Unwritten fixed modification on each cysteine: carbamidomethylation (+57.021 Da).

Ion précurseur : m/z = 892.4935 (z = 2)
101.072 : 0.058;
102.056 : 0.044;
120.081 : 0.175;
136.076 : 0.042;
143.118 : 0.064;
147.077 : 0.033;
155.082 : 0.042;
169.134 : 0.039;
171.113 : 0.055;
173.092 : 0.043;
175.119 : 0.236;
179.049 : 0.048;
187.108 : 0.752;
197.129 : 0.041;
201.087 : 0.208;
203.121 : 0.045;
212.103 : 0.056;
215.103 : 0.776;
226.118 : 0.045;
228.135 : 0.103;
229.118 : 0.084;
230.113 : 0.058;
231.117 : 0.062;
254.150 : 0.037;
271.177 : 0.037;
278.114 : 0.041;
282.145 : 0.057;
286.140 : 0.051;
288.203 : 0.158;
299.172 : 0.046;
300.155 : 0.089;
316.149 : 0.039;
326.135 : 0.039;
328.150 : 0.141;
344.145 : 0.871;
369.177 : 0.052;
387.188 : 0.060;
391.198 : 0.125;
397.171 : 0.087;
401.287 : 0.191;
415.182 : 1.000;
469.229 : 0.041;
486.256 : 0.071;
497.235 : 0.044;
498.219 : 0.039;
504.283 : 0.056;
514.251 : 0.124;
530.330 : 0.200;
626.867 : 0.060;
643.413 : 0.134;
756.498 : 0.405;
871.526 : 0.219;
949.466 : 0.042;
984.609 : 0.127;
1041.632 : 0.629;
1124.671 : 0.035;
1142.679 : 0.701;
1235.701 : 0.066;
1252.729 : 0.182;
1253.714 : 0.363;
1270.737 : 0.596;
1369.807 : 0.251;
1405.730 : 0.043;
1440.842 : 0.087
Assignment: DVEAVQTGLDLLEILR
Conf.: near certain
Modifications: none
Molecular formula: C78H134N20O27
Source protein: 2',3'-cyclic-nucleotide 3'-phosphodiesterase (CNP, P09543)
Protein's organism: Homo sapiens
Specificity: one end was not made by the enzyme
Stretches of unproven order: D1-V2
Matched peaks:
101.072 : 0.058 "immonium Q";
102.056 : 0.044 "immonium E";
120.081 : 0.175 "?";
136.076 : 0.042 "?";
143.118 : 0.064 "AV-CO internal";
147.077 : 0.033 "?";
155.082 : 0.042 "?";
169.134 : 0.039 "?";
171.113 : 0.055 "AV internal";
173.092 : 0.043 "EA-CO internal";
175.119 : 0.236 "y_1";
179.049 : 0.048 "?";
187.108 : 0.752 "a_2";
197.129 : 0.041 "?";
201.087 : 0.208 "EA internal";
203.121 : 0.045 "?";
212.103 : 0.056 "QT-H2O internal";
215.103 : 0.776 "b_2";
226.118 : 0.045 "?";
228.135 : 0.103 "VQ internal";
229.118 : 0.084 "VE internal";
230.113 : 0.058 "QT internal";
231.117 : 0.062 "?";
254.150 : 0.037 "?";
271.177 : 0.037 "y_2-NH3";
278.114 : 0.041 "?";
282.145 : 0.057 "VEA-H2O internal";
286.140 : 0.051 "GLD internal";
288.203 : 0.158 "y_2";
299.172 : 0.046 "AVQ internal";
300.155 : 0.089 "VEA internal";
316.149 : 0.039 "a_3";
326.135 : 0.039 "b_3-H2O";
328.150 : 0.141 "?";
344.145 : 0.871 "b_3";
369.177 : 0.052 "?";
387.188 : 0.060 "a_4";
391.198 : 0.125 "?";
397.171 : 0.087 "b_4-H2O";
401.287 : 0.191 "y_3";
415.182 : 1.000 "b_4";
469.229 : 0.041 "?";
486.256 : 0.071 "a_5";
497.235 : 0.044 "?";
498.219 : 0.039 "?";
504.283 : 0.056 "?";
514.251 : 0.124 "b_5";
530.330 : 0.200 "y_4";
626.867 : 0.060 "y_11-H2O(2+)";
643.413 : 0.134 "y_5";
756.498 : 0.405 "y_6";
871.526 : 0.219 "y_7";
949.466 : 0.042 "?";
984.609 : 0.127 "y_8";
1041.632 : 0.629 "y_9";
1124.671 : 0.035 "y_10-H2O";
1142.679 : 0.701 "y_10";
1235.701 : 0.066 "?";
1252.729 : 0.182 "y_11-H2O";
1253.714 : 0.363 "y_11-NH3";
1270.737 : 0.596 "y_11";
1369.807 : 0.251 "y_12";
1405.730 : 0.043 "?";
1440.842 : 0.087 "y_13"

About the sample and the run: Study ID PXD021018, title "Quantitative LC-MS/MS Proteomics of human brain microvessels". The sample comes from Homo sapiens. The sample: material: brain microvessels; extract: tryptic peptides (FASP). Enzyme: trypsin. MS2 spectra: HCD, acquired on Q Exactive HF.